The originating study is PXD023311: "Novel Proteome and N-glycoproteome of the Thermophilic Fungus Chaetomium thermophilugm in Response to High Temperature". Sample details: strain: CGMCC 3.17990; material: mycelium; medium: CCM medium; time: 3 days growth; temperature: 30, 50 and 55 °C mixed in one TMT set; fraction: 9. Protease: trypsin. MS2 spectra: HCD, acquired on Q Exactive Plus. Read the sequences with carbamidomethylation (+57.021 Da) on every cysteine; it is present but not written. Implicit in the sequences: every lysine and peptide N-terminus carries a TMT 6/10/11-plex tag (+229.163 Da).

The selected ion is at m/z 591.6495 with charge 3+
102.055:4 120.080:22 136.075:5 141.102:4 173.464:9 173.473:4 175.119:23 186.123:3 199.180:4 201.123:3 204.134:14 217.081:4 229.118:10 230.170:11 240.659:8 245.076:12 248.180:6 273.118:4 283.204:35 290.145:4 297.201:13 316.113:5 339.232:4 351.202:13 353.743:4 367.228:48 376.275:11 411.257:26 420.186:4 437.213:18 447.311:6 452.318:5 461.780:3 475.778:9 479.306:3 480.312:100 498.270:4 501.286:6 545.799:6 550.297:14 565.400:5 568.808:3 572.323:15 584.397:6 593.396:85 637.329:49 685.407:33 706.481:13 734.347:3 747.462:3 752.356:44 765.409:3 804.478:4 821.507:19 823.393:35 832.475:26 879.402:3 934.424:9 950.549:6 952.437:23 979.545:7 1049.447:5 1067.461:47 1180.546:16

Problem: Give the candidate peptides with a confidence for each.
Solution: HLIIDEADSLFDR (confidence 0.99)

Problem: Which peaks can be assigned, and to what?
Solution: immonium E = 102.055 | immonium F = 120.080 | y1 = 175.119 | int(SL) = 201.123 | int(DE-CO) = 217.081 | int(ID) = 229.118 | tag ion = 230.170 | b2²⁺ = 240.659 | int(DE) = 245.076 | y2-NH3 = 273.118 | y2 = 290.145 | b3²⁺ = 297.201 | int(DEA) = 316.113 | a1 = 339.232 | b4²⁺ = 353.743 | b1 = 367.228 | b5²⁺ = 411.257 | y3-NH3 = 420.186 | y3 = 437.213 | a2 = 452.318 | b6²⁺ = 475.778 | b2 = 480.312 | y4 = 550.297 | a3 = 565.400 | b8²⁺ = 568.808 | b3 = 593.396 | y5 = 637.329 | b4 = 706.481 | y6-H2O = 734.347 | y6 = 752.356 | b5 = 821.507 | y7 = 823.393 | y8-H2O = 934.424 | b6 = 950.549 | y8 = 952.437 | y9-H2O = 1049.447 | y9 = 1067.461 | y10 = 1180.546

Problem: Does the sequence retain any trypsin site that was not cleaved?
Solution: Missed cleavages: none.

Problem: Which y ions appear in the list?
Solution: y1, y2, y3, y4, y5, y6, y7, y8, y9 and y10.